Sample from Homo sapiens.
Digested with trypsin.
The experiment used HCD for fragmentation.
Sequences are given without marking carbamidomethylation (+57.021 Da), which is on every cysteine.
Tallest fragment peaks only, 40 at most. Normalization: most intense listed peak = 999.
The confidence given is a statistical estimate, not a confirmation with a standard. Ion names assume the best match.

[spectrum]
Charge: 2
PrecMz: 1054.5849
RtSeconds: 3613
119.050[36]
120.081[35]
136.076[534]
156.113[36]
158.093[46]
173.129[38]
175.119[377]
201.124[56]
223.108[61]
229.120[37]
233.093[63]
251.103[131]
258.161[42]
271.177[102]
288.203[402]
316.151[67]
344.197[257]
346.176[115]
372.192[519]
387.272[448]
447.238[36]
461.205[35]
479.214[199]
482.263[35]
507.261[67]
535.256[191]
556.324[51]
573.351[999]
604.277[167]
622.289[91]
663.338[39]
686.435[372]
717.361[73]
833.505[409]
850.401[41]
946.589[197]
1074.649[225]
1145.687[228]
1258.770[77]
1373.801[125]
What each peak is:
- 175.119: y1
- 288.203: y2
- 387.272: y3
- 573.351: y4
- 686.435: y5
- 833.505: y6
- 946.589: y7
- 1074.649: y8
- 1145.687: y9
- 1258.770: y10
- 1373.801: y11
- 372.192: b3
- 535.256: b4
- 622.289: b5
- 850.401: b7
- 158.093: y1-NH3
- 271.177: y2-NH3
- 556.324: y4-NH3
- 604.277: b5-H2O
- 717.361: b6-H2O
- 344.197: a3
- 507.261: a4
- 173.129: internal SL-CO
- 201.124: internal SL
- 223.108: internal YS-CO
- 229.120: internal LD
- 233.093: internal YS-H2O
- 251.103: internal YS
- 316.151: internal SLD
- 447.238: internal FIW
- 479.214: internal YSLD
- 120.081: immonium F
- 136.076: immonium Y
Best hit: [-17.0265]-QFIYSLDLAQLFIWVLR
Certainty: 99%
Formula: C105H154N22O24 | Precursor mass error: +2.2 ppm | Bond coverage: 14 of 16 | Protein: GDP-L-fucose synthase (GFUS, Q13630) | Location: 216-232 | Precursor neutral mass: 2107.155 Da | Residues the ladder does not order: Q1-I3